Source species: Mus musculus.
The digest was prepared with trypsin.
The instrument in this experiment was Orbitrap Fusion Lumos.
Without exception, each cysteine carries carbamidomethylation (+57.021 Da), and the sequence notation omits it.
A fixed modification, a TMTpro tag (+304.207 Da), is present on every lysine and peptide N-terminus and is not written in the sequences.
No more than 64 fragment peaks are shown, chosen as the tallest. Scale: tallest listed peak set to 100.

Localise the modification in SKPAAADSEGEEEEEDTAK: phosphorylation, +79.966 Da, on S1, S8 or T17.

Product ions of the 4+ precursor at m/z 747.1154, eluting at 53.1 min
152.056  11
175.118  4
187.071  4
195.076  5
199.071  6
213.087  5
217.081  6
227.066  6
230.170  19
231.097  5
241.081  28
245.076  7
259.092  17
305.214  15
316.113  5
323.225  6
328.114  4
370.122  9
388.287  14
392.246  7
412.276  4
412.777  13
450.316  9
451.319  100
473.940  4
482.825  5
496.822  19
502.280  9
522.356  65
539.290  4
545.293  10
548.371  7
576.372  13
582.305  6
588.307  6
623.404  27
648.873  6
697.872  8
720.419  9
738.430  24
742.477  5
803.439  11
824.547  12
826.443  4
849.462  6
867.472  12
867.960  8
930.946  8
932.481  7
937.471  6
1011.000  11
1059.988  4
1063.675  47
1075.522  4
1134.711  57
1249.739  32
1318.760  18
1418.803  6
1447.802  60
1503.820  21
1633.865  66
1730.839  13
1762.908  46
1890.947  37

The signal assigned to b5 at 1063.675, b6 at 1134.711 and b7 at 1249.739 is compatible with S8 and not with S1. It is S8, and not T17, that fits y3 at 623.404, y4 at 738.430 and y5 at 867.472. The modified residue is S8: SKPAAADS[Phospho]EGEEEEEDTAK.

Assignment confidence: 99%
Marked peaks: y1 451.319 | y2 522.356 | y3 623.404 | y4 738.430 | y5 867.472 | b1 392.246 | b2 824.547 | b2++ 412.777 | b4++ 496.822 | b5 1063.675 | b6 1134.711 | b7 1249.739 | b12++ 930.946 | b14++ 1059.988 | y4-H2O 720.419 | y5-H2O 849.462 | b8-H3PO4 1318.760 | b9-H3PO4 1447.802 | b11-H3PO4 1633.865 | b12-H3PO4 1762.908 | b14-H3PO4++ 1011.000 | b15-H3PO4++ 1075.522 | internal-AD 187.071 | internal-DT-H2O 199.071 | internal-DT 217.081 | internal-ED-H2O 227.066 | internal-EE-CO 231.097 | internal-EE-H2O 241.081 | internal-ED 245.076 | internal-EE 259.092 | internal-EGE 316.113 | cleaved tag 305.214